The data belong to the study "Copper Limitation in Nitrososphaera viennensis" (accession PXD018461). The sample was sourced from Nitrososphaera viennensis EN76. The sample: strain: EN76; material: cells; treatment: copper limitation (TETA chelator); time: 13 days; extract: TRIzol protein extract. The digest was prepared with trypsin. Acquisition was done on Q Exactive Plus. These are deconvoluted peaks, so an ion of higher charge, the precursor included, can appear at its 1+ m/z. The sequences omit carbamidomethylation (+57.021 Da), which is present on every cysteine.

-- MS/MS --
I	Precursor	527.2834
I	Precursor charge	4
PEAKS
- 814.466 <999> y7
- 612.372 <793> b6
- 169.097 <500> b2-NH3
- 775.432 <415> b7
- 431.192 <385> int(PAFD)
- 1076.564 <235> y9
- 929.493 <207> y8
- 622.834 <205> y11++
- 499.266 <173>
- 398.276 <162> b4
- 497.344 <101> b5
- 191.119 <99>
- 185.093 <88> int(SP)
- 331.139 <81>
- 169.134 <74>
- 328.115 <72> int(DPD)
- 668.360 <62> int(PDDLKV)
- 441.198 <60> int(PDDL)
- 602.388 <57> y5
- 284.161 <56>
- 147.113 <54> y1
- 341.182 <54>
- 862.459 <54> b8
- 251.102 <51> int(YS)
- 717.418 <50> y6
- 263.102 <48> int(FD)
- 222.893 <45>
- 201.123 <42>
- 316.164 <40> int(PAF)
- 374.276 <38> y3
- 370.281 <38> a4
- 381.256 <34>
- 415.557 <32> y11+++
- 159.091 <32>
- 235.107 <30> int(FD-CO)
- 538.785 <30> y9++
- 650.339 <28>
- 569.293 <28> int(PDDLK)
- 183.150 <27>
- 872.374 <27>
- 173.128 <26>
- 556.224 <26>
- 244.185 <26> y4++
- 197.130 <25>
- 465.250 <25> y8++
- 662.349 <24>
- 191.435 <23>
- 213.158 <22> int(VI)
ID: KGVIVDYSPAFDPDDLKVK
Match confidence: 0.99
PTMs: none
Monoisotopic mass: 2105.1045 Da
Precursor mass error: +0.0 ppm
Intensity explained: 85%
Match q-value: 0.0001
Protein match: Putative electron transfer flavoprotein, subunit alpha (etfA, A0A060HFD4)
Protein positions: 219-237
Protein's organism: Nitrososphaera viennensis
Observed mass: 2105.104 Da